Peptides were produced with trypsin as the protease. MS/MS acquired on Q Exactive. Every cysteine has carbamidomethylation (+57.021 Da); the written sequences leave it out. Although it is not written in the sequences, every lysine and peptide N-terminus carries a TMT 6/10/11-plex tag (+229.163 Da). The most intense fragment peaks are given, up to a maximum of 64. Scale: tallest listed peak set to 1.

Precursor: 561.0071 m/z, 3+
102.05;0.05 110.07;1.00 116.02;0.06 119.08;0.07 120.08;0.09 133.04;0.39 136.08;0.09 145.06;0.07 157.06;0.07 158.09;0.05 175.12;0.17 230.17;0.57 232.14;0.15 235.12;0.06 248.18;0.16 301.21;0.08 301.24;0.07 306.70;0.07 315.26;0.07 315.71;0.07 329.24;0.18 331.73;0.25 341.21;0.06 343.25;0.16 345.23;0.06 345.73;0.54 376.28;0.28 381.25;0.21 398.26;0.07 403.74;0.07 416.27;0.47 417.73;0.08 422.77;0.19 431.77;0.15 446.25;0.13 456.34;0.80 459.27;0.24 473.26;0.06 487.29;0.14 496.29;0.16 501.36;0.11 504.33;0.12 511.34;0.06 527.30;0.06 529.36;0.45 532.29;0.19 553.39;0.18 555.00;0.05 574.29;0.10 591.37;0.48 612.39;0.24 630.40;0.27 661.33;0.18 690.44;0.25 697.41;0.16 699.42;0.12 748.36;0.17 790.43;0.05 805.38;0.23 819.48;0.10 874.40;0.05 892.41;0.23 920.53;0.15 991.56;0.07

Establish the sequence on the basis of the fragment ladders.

In neutral form, the 3+ precursor at m/z 561.0071 has a mass of 1679.999 Da.

y ladder, read from the C-terminal end, beginning with water plus a proton (19.018):
y1 376.28: +357.26 = K(+229.16)
y2 504.33: +128.05 = Q
y3 591.37: +87.04 = S
y5 819.48: +228.11 = a gap that may be D + L/I, or E + V, or M + P (this step gives no order)
y6 920.53: +101.05 = T
What is left from the last y ion to MH+: 760.48 = a gap, not read here

b fragments, read from the N-terminus, starting with one proton (1.007):
b1 343.25: +342.24 = L/I with the terminal +229.16
b2 456.34: +113.09 = L/I
b3 553.39: +97.05 = P

Between the cleavages of b 553.39 and y 920.53, by the precursor mass: 208.09 = a gap that may be A + H (this step gives no order)

From these steps alone: LLP{208.09}T{228.11}SQK. L = Leu or Ile.

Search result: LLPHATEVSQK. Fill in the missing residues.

Gap 208.09 -> HA (208.096)
Gap 228.11 -> EV (228.111)
Whole peptide: calculated 1679.998 Da, measured 1679.999.

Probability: 0.99
Identified fragments:
| m/z | ion |
|---|---|
| 102.05 | imm. E |
| 110.07 | imm. H |
| 230.17 | intact tag |
| 235.12 | internal PH |
| 315.26 | a1 |
| 343.25 | b1 |
| 345.73 | b4++ |
| 376.28 | y1 |
| 381.25 | b5++ |
| 422.77 | b6-H2O++ |
| 431.77 | b6++ |
| 456.34 | b2 |
| 487.29 | b7-H2O++ |
| 496.29 | b7++ |
| 504.33 | y2 |
| 553.39 | b3 |
| 555.00 | parent-H2O+++ |
| 591.37 | y3 |
| 819.48 | y5 |
| 920.53 | y6 |